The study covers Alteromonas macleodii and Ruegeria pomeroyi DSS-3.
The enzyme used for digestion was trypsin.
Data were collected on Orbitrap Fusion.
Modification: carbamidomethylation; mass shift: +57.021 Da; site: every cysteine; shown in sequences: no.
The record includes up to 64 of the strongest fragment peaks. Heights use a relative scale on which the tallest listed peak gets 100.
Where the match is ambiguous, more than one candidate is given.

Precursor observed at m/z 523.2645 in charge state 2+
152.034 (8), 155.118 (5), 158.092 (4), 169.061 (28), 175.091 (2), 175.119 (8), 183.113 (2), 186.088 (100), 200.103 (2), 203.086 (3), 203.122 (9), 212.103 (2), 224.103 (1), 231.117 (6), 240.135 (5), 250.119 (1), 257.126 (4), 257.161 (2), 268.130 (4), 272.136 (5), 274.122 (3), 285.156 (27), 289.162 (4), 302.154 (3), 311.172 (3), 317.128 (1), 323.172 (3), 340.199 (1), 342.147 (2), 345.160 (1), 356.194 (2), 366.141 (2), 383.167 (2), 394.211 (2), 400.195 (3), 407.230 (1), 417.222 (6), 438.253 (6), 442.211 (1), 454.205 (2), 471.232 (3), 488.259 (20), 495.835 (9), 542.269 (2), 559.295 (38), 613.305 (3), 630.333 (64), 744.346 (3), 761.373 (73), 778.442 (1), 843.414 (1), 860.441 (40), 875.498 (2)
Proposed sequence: GQVMAAAQNR
P(correct): 99%
Monoisotopic mass: 1044.5135 Da | Intensity explained: 87% | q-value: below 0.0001 | Protein: Lipoprotein releasing system transmembrane protein LolE (lolE, Q5LUD1) | Residues: 134-143 | Organism: Ruegeria pomeroyi | Neutral mass: 1044.514 Da | Order not shown by the fragments: G1-Q2
Fragment annotation:
  158.092 a2
  169.061 b2-NH3
  175.091 int MA-CO
  175.119 y1
  186.088 b2
  200.103 int AQ
  203.086 int MA
  203.122 int VM-CO
  231.117 int VM
  257.161 a3
  268.130 b3-NH3
  272.136 y2-NH3
  274.122 int MAA
  285.156 b3
  289.162 y2
  302.154 int VMA
  345.160 int MAAA
  400.195 y3-NH3
  417.222 y3
  471.232 y4-NH3
  488.259 y4
  542.269 y5-NH3
  559.295 y5
  613.305 y6-NH3
  630.333 y6
  744.346 y7-NH3
  761.373 y7
  843.414 y8-NH3
  860.441 y8